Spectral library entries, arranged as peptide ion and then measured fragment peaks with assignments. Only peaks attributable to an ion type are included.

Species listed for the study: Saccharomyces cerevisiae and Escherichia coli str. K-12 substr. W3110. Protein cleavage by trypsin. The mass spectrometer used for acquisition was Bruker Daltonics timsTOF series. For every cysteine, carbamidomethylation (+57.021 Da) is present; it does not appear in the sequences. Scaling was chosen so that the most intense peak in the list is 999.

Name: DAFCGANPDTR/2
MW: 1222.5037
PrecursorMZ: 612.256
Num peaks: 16
259.136 42 y2-NH3
276.166 191 y2
289.096 69 int(CGA)
403.138 50 int(CGAN)
436.687 48 y8-H2O²⁺
445.691 34 y8²⁺
471.219 113 y4-NH3
488.245 310 y4
585.255 35 y5-NH3
602.287 228 y5
673.326 164 y6
713.321 35 y7-NH3
730.345 999 y7
873.356 42 y8-NH3
890.379 750 y8
1037.437 101 y9
Certainty: 0.99